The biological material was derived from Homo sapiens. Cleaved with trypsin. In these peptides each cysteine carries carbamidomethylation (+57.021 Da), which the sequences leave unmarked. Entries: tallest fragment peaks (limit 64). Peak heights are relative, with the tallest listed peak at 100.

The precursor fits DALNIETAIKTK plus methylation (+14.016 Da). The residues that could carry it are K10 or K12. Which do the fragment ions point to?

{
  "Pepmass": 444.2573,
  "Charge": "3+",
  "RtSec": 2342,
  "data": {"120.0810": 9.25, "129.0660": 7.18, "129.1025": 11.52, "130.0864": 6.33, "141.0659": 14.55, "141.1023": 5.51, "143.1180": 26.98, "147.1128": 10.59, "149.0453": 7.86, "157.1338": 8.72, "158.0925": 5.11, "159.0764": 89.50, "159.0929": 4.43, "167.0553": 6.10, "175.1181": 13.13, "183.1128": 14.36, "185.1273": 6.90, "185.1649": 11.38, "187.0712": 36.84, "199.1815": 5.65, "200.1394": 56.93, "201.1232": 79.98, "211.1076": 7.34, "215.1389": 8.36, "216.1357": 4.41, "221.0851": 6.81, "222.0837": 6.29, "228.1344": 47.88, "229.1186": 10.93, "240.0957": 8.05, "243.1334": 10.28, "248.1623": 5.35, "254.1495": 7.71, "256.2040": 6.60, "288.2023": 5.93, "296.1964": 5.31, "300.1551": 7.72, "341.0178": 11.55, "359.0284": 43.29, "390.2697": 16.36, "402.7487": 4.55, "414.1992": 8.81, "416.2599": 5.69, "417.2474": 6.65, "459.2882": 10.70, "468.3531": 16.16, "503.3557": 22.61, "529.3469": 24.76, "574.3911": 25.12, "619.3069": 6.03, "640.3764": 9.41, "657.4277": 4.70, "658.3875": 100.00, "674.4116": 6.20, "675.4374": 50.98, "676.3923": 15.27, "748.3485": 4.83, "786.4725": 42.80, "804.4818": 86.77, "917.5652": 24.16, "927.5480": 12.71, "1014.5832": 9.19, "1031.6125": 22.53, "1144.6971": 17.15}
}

The observation of y1 at 147.1128 and y2 at 248.1623 is consistent with K10 and inconsistent with K12. DALNIETAIK[Methyl]TK, modified at K10.

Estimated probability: 90%
Explained peaks: 147.1128 = y1 +K, 248.1623 = y2 +T, 390.2697 = y3 +K[Methyl], 503.3557 = y4 +I, 574.3911 = y5 +A, 675.4374 = y6 +T, 804.4818 = y7 +E, 402.7487 = y7 2+, 917.5652 = y8 +I, 459.2882 = y8 2+, 1031.6125 = y9 +N, 1144.6971 = y10 +L, 187.0712 = b2 +DA, 300.1551 = b3 +L, 414.1992 = b4 +N, 129.1025 = y1-H2O, 130.0864 = y1-NH3, 657.4277 = y6-H2O, 786.4725 = y7-H2O, 1014.5832 = y9-NH3, 159.0764 = a2, 157.1338 = AL-CO internal, 185.1273 = AL internal, 200.1394 = LN-CO internal, 215.1389 = IE-CO internal, 228.1344 = LN internal, 243.1334 = IE internal, 256.2040 = IK[Methyl] internal